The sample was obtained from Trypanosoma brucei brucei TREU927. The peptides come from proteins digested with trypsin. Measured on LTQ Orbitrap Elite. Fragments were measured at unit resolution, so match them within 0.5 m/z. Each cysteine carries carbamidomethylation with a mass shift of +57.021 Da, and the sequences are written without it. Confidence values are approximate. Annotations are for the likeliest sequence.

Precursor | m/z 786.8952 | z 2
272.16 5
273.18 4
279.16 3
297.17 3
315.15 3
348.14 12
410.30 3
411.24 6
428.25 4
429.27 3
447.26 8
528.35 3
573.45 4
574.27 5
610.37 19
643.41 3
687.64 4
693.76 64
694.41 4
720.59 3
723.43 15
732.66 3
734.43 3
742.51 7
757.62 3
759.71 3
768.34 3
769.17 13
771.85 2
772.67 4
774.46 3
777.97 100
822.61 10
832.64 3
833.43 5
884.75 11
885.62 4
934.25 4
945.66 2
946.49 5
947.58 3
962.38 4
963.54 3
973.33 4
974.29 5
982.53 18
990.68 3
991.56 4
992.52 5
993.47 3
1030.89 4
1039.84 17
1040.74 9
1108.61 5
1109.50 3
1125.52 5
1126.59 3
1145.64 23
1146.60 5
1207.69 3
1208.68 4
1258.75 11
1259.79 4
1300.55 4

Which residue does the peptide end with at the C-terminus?
Lysine (K).

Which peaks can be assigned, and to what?
mz,ion
348.14,y4
447.26,y5
610.37,y6
723.43,y7
822.61,y8
982.53,y9
1145.64,y10
1258.75,y11
315.15,b2
428.25,b3
963.54,b7
1126.59,b8
297.17,b2-H2O
410.30,b3-H2O
411.24,b3-NH3
574.27,b4-NH3
734.43,b5-NH3
833.43,b6-NH3
946.49,b7-NH3
1108.61,b8-H2O
1207.69,b9-H2O
1208.68,b9-NH3
777.97,prec-H2O^2
947.58,b7-NH3+i
1146.60,y10+i
1259.79,y11+i

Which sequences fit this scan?
QWIYCVLYVGSGK (confident, 99%)

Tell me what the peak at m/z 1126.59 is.
It is b8 at m/z 1126.59: the first 8 residues (QWIYCVLY), charge 1+.

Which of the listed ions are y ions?
y4, y5, y6, y7, y8, y9, y10 and y11.